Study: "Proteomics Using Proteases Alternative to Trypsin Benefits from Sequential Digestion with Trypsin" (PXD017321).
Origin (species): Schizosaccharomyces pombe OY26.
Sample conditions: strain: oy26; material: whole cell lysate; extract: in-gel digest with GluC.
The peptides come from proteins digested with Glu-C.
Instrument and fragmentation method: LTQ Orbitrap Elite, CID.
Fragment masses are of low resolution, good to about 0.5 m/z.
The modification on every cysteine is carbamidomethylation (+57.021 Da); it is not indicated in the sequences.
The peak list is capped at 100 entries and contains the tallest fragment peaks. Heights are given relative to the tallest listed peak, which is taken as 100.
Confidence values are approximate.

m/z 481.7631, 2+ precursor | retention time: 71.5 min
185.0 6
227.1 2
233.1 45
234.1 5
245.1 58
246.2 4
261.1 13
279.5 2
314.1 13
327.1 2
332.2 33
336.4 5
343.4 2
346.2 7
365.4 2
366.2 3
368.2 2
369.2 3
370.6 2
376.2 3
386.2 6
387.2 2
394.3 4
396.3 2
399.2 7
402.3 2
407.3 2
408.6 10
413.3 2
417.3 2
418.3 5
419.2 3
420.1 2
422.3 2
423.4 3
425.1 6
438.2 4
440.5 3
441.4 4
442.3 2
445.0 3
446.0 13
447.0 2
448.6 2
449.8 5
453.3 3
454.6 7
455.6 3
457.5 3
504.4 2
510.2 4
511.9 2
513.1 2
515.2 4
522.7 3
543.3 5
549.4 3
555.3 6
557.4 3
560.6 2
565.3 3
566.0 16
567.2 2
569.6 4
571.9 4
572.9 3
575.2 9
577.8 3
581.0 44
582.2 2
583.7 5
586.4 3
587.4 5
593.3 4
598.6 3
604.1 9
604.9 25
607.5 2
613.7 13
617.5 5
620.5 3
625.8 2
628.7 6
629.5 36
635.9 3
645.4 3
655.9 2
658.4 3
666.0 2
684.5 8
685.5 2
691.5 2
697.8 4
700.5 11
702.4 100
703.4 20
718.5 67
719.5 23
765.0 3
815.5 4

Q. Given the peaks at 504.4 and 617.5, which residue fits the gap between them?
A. The distance between the peaks is 113.1, which fits the residue mass of leucine or isoleucine (L/I), 113.1.

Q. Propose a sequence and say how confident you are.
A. FIDKLTPE
Estimated confidence: near certain

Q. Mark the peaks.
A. [(227.1, "y2-H2O"), (233.1, "a2"), (245.1, "y2"), (261.1, "b2"), (346.2, "y3"), (376.2, "b3"), (408.6, "y7++ or b7++"), (504.4, "b4"), (587.4, "y5"), (617.5, "b5"), (700.5, "b6-H2O"), (702.4, "y6"), (703.4, "y6 13C"), (718.5, "b6"), (719.5, "b6 13C")]